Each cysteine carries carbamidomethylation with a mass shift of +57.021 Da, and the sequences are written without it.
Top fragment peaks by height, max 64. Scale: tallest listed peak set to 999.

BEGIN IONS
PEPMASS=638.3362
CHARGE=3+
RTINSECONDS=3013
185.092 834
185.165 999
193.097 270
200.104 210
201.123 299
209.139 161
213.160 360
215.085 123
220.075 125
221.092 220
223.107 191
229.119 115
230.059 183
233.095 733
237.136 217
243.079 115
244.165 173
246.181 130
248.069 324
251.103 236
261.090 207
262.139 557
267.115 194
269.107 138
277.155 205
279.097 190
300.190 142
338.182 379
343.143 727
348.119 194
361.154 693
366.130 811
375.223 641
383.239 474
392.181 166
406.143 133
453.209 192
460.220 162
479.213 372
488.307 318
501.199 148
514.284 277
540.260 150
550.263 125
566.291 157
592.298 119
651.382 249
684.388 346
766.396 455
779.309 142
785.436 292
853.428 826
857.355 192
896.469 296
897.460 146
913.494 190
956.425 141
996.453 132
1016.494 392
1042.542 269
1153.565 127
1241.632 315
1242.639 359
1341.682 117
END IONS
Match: VLCSLVAQEQTGLMHVK (99%)
Mods: only the fixed ones
Chemical formula: C82H141N23O25S2
Mass error: -2.2 ppm
Matched intensity: 33%
Bond coverage: 10 of 16
Taxon: Leishmania mexicana
Matched peaks:
246.181 → y2
383.239 → y3
514.284 → y4
684.388 → y6
785.436 → y7
913.494 → y8
1042.542 → y9
1241.632 → y11
213.160 → b2
460.220 → b4
896.469 → y8-NH3
1153.565 → y10-NH3
185.165 → a2
300.190 → internal-SLV
343.143 → internal-LCS-H2O
361.154 → internal-LCS
1242.639 → y11 M+1
Likely interfering peptide: EMYSDYLLDK (2+, m/z 638.79): b2 261.090, y2 262.139, y3 375.223, y4 488.307, y6 766.396, y7 853.428, y8 1016.494

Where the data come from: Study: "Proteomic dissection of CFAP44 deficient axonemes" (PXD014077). Origin (species): Leishmania mexicana MHOM/GT/2001/U1103. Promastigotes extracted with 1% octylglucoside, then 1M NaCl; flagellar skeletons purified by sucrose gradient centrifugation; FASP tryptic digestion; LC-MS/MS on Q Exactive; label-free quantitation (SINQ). Experimental condition: strain: MHOM/GT/2001/U1103 Cas9 T7; material: flagellar skeletons (axonemes) of promastigotes; genotype: parental (Cas9 T7); extract: detergent- and salt-insoluble flagellar skeleton fraction. The peptides result from digestion with trypsin. The fragmentation method was HCD, and the measurements were made on Q Exactive.